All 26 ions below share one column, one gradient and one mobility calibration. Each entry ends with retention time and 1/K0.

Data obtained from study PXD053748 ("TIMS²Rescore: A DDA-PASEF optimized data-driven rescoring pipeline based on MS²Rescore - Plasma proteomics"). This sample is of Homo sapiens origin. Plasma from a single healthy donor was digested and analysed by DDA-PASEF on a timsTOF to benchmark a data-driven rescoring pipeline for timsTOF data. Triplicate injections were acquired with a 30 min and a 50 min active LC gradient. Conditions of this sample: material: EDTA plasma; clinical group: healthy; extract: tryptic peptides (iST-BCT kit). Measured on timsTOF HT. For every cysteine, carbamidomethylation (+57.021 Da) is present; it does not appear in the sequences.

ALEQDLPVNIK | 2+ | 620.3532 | 25.0 min | 0.942
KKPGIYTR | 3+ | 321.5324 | 8.2 min | 0.670
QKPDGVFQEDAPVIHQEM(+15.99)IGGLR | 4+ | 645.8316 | 24.0 min | 0.928
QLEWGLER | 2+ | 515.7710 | 24.1 min | 0.840
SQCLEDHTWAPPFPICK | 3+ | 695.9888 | 28.1 min | 0.853
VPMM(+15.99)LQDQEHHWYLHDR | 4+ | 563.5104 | 21.2 min | 0.792
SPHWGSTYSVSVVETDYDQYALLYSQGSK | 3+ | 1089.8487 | 30.8 min | 1.083
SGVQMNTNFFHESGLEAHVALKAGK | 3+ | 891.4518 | 25.3 min | 1.101
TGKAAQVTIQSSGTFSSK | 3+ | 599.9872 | 16.4 min | 0.845
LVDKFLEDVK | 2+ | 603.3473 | 22.9 min | 0.937
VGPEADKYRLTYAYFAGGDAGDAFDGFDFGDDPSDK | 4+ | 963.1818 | 31.3 min | 0.940
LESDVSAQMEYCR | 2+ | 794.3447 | 18.9 min | 0.999
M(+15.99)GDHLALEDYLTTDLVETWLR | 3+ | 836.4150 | 33.5 min | 0.979
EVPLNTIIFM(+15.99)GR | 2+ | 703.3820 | 30.3 min | 0.978
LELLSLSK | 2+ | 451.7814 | 26.9 min | 0.797
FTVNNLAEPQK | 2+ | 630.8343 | 20.9 min | 0.915
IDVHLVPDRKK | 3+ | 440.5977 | 15.5 min | 0.703
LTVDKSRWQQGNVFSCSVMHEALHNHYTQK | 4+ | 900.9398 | 23.5 min | 1.057
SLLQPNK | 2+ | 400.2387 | 15.2 min | 0.757
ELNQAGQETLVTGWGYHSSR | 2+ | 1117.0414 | 23.9 min | 1.250
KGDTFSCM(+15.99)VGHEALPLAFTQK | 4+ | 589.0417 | 25.5 min | 0.851
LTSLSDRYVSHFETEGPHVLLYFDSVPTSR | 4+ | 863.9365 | 30.7 min | 0.978
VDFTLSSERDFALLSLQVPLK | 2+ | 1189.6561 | 32.5 min | 1.268
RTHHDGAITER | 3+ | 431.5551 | 6.2 min | 0.730
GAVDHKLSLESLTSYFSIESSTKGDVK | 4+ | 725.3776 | 30.3 min | 0.991
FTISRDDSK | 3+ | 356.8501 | 12.6 min | 0.693